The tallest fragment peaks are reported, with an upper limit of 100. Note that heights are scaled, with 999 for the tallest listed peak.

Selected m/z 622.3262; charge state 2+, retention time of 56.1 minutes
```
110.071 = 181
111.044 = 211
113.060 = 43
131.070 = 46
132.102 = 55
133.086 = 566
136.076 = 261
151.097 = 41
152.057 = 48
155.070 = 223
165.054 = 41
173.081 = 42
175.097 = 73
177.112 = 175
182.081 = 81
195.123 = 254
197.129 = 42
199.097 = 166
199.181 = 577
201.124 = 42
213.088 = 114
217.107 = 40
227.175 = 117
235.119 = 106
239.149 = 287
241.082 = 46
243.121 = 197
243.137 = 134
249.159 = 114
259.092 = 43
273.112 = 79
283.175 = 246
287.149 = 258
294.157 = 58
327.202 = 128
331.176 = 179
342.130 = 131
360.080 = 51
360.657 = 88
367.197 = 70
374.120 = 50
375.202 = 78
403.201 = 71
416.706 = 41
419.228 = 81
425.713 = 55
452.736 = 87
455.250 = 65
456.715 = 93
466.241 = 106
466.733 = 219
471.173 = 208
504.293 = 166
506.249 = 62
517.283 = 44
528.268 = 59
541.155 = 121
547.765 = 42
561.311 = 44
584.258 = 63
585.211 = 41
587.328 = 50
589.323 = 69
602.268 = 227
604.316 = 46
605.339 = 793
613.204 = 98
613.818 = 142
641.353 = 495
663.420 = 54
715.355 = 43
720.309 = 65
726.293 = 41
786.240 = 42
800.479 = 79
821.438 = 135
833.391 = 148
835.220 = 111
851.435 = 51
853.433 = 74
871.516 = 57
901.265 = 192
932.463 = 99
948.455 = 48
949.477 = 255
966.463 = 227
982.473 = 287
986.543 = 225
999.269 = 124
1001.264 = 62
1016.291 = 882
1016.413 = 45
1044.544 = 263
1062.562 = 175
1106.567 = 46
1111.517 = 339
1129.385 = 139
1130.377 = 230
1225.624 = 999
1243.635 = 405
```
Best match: QEDAHRIVLY, secure
Precursor mass error: +1.7 ppm
Matched intensity: 14%
Backbone bonds with an ion: 6 of 9
Protein's organism: Homo sapiens
Residues the ladder does not order: Q1-E2, R6-I7, V8-L9
Matched peaks: 136.076 -> immonium Y, 986.543 -> y8, 466.733 -> b8-NH3^2, 110.071 -> immonium H, 1062.562 -> b9, 833.391 -> b7-NH3, 613.818 -> p-NH3^2, 466.241 -> b8-H2O^2, 932.463 -> b8-NH3, 360.657 -> b6-NH3^2, 182.081 -> y1, 800.479 -> y6, 720.309 -> b6-NH3, 871.516 -> y7, 425.713 -> b7^2, 663.420 -> y5, 241.082 -> b2-NH3, 416.706 -> b7-H2O^2

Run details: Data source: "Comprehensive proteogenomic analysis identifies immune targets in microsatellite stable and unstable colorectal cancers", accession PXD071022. This one is from Homo sapiens. No protease step here; the peptides were measured undigested. The measurements were made on Orbitrap Ascend.